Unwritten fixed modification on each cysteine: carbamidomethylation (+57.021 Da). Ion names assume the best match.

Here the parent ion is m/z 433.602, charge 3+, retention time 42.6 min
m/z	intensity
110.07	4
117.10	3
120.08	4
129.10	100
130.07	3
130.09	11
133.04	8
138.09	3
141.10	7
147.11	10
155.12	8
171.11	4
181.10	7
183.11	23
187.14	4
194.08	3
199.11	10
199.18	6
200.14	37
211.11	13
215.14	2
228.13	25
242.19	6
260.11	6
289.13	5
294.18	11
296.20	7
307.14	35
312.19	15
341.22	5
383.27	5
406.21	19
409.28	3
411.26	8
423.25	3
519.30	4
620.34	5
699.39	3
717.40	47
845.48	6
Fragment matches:
* 147.11 = y1
* 307.14 = y2
* 406.21 = y3
* 519.30 = y4
* 620.34 = y5
* 717.40 = y6
* 423.25 = y7^2
* 228.13 = b2
* 341.22 = b3
* 129.10 = y1-18
* 130.09 = y1-17
* 289.13 = y2-18
* 699.39 = y6-18
* 211.11 = b2-17
* 200.14 = a2
* 171.11 = PT-28 internal
* 181.10 = PT-18 internal
* 187.14 = TI-28 internal
* 199.11 = PT internal
* 215.14 = TI internal
* 242.19 = LK internal
* 260.11 = VC internal
* 294.18 = PTI-18 internal
* 312.19 = PTI internal
* 411.26 = PTIV internal
* 133.04 = immonium C(cam)
Candidates, best first: {"LNILKPTIVCK": "99%"}
Modifications: only the fixed ones
Cleavages seen: 9 of 10
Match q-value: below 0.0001
Source protein: Cysteine--tRNA ligase (cysS, A0A0B7GS82)
Observed mass: 1297.784 Da
Stretches of unproven order: L1-N2

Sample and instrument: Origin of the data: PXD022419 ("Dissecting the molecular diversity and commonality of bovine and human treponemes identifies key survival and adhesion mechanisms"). Sample conditions: material: cell pellet. Protease used: trypsin. Spectra were acquired on Q Exactive.